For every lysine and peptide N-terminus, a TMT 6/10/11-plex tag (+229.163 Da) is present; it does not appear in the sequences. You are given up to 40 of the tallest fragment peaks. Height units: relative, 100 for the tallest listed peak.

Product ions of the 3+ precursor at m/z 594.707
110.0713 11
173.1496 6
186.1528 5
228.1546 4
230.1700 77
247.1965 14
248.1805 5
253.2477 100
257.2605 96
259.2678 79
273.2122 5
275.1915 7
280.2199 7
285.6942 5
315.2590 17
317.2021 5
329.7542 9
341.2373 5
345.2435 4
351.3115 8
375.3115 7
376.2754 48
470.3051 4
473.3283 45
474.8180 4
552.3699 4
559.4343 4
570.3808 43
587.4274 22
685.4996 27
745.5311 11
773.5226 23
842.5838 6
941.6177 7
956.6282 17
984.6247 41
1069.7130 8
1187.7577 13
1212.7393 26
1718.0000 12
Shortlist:
* KVSPNIDPPK	99%
Modified residues: only the fixed ones | Chemical formula: C73[13C]12H143N16[15N]3O21 | Monoisotopic mass: 1781.1020 Da | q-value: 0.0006 | Neutral mass: 1781.099 Da
Assigned peaks:
110.0713 11 ?
173.1496 6 ?
186.1528 5 ?
228.1546 4 ?
230.1700 77 tag ion
247.1965 14 ?
248.1805 5 ?
253.2477 100 ?
257.2605 96 ?
259.2678 79 ?
273.2122 5 ?
275.1915 7 ?
280.2199 7 ?
285.6942 5 y3(2+)
315.2590 17 ?
317.2021 5 ?
329.7542 9 ?
341.2373 5 ?
345.2435 4 ?
351.3115 8 ?
375.3115 7 ?
376.2754 48 y1
470.3051 4 ?
473.3283 45 y2
474.8180 4 ?
552.3699 4 y3-H2O
559.4343 4 a1
570.3808 43 y3
587.4274 22 b1
685.4996 27 ?
745.5311 11 a3
773.5226 23 b3
842.5838 6 ?
941.6177 7 ?
956.6282 17 a5
984.6247 41 b5
1069.7130 8 ?
1187.7577 13 ?
1212.7393 26 b7
1718.0000 12 ?

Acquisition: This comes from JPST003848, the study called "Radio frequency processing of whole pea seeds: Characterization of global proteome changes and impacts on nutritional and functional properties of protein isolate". Source species: Lathyrus oleraceus subsp. oleraceus. Peptides were generated by digestion with trypsin. For these measurements the instrument was Q Exactive.